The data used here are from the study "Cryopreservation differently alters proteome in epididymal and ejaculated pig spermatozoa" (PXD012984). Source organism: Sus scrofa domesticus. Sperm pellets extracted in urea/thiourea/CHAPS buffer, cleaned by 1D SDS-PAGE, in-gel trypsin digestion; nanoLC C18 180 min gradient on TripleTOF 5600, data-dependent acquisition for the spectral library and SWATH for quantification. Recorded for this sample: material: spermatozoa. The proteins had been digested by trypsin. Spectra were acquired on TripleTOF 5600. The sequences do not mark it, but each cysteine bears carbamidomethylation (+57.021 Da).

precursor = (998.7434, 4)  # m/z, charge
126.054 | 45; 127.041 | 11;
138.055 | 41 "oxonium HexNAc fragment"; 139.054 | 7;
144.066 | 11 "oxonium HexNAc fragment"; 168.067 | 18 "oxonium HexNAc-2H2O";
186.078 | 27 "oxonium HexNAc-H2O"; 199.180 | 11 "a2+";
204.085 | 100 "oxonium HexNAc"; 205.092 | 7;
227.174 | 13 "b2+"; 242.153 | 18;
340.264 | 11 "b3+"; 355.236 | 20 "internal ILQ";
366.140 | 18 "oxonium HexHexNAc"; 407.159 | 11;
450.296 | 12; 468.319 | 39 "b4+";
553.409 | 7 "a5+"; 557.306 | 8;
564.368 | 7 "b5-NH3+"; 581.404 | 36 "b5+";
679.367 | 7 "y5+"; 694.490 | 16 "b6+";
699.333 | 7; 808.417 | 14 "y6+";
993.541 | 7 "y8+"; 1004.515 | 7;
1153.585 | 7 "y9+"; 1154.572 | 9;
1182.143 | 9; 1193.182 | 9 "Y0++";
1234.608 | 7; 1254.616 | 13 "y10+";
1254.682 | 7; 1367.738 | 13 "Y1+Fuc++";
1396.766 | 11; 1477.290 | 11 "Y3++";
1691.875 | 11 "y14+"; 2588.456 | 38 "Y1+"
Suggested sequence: IILQILPLN[Glycan:HexNAc4Hex4Fuc1]LTCGKEYLEVR
ID confidence: fairly high
Modified residues: an N-glycan of composition HexNAc4Hex4Fuc1 on N9
Formula: C171H287N31O74S
Precursor mass error: +1.9 ppm
Matched intensity: 74%
Precursor neutral mass: 3990.944 Da
Stretches of unproven order: P7-L10, G13-K14, Y16-R20